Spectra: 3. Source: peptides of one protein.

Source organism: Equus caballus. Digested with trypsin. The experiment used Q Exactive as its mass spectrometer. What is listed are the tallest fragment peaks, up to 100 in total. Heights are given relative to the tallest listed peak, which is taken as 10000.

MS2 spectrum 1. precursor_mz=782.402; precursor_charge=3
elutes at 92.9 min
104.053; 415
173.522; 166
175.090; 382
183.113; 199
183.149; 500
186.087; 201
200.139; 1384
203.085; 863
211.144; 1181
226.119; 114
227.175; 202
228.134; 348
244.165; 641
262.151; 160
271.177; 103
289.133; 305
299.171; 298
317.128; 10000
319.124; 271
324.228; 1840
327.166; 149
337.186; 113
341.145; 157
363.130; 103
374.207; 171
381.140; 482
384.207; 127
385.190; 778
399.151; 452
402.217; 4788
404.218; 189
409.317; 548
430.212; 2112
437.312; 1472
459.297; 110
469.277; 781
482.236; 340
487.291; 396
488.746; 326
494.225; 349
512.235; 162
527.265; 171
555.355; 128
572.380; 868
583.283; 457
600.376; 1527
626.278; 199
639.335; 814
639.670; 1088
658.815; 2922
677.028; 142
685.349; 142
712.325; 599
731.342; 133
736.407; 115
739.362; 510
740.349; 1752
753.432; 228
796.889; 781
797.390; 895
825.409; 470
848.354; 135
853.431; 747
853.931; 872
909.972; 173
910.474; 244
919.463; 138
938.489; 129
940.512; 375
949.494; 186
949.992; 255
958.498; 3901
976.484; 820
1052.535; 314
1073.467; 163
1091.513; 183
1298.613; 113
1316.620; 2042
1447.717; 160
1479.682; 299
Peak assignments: [(104.05, "imm M"), (175.09, "a2"), (183.15, "internal IP-CO"), (186.09, "internal AN"), (200.14, "internal NI-CO"), (203.09, "b2"), (211.14, "internal IP"), (226.12, "internal PQ"), (227.18, "internal LL"), (228.13, "internal NI"), (244.17, "y2"), (289.13, "a3"), (299.17, "internal ANI"), (317.13, "b3"), (324.23, "internal IPL"), (341.15, "internal PQD"), (374.21, "internal LYP"), (402.22, "a4"), (430.21, "b4"), (437.31, "internal IPLL"), (469.28, "y4"), (487.29, "internal LLYP"), (488.75, "y9 2+"), (527.27, "b5"), (600.38, "internal PLLLY"), (658.82, "y12 2+"), (677.03, "y18 3+"), (685.35, "y6"), (731.34, "y13-H2O 2+"), (736.41, "b7-NH3"), (740.35, "y13 2+"), (753.43, "b7"), (796.89, "y14 2+"), (797.39, "y14 2+ iso1"), (853.43, "y15 2+"), (853.93, "y15 2+ iso1"), (909.97, "y16 2+"), (910.47, "y16 2+ iso1"), (919.46, "y8"), (949.49, "y17-H2O 2+"), (949.99, "y17-NH3 2+"), (958.50, "y17 2+"), (976.48, "y9"), (1091.51, "y10"), (1298.61, "y12-H2O"), (1316.62, "y12"), (1479.68, "y13")]
Candidate peptides:
1. MANIPLLLYPQDGPHSEPQPK	secure, 99%

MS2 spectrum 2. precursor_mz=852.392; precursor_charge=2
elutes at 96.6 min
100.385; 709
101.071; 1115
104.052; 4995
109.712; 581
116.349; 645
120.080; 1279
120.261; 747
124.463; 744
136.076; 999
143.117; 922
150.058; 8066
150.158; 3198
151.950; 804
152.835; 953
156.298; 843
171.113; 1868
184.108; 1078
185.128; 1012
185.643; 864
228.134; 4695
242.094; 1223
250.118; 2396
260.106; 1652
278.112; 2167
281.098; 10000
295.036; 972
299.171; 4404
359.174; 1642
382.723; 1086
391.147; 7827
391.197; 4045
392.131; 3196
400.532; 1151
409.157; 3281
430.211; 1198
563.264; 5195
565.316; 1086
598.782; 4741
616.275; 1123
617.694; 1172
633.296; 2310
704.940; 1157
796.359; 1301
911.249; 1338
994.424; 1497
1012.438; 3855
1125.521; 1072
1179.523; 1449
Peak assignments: [(101.07, "imm Q"), (104.05, "imm M"), (136.08, "imm Y"), (143.12, "internal AV-CO"), (150.06, "y1"), (171.11, "internal AV"), (185.13, "internal IA"), (228.13, "internal IN"), (250.12, "a2"), (260.11, "b2-H2O"), (278.11, "b2"), (281.10, "y2"), (299.17, "internal AVQ"), (359.17, "internal VQM"), (391.15, "y3-H2O"), (391.20, "b3"), (392.13, "y3-NH3"), (409.16, "y3"), (430.21, "internal AVQM"), (616.28, "b5-NH3"), (633.30, "b5"), (796.36, "b6"), (994.42, "b8-H2O"), (1012.44, "b8"), (1125.52, "b9"), (1179.52, "b10-NH3")]
Candidate peptides:
1. NYINQYSEIAVQMM	secure, 99%

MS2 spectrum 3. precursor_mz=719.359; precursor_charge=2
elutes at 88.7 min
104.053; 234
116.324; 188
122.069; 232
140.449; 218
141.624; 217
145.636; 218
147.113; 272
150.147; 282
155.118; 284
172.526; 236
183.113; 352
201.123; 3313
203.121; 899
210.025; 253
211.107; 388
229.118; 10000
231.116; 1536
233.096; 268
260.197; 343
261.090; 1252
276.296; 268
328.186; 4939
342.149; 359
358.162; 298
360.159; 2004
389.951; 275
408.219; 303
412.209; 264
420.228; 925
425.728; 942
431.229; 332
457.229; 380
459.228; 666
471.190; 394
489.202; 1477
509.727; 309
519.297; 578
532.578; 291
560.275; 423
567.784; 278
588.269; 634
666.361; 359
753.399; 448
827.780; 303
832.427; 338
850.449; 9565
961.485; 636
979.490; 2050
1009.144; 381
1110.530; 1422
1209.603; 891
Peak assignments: [(104.05, "imm M"), (147.11, "y1"), (201.12, "a2"), (203.12, "internal VM-CO"), (211.11, "b2-H2O"), (229.12, "b2"), (231.12, "internal VM"), (233.10, "internal ME-CO"), (260.20, "y2"), (261.09, "internal ME"), (328.19, "b3"), (342.15, "internal EVM-H2O"), (360.16, "internal EVM"), (420.23, "y3"), (425.73, "y7 2+"), (431.23, "a4"), (459.23, "b4"), (489.20, "internal EVME"), (519.30, "y4"), (560.28, "a5"), (588.27, "b5"), (666.36, "y5"), (753.40, "y6"), (850.45, "y7"), (961.49, "y8-H2O"), (979.49, "y8"), (1110.53, "y9"), (1209.60, "y10")]
Candidate peptides:
1. VEVMEPSFVC[Carbamidomethyl]LK	secure, 99%

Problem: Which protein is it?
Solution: Prosaposin (PSAP, F6YQM5).

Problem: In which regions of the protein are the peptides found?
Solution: MANIPLLLYPQDGPHSEPQPK (172-192), NYINQYSEIAVQMM (243-256), VEVMEPSFVCLK (466-477).

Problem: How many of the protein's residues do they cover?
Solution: covered=47; length=551 residues; coverage=9%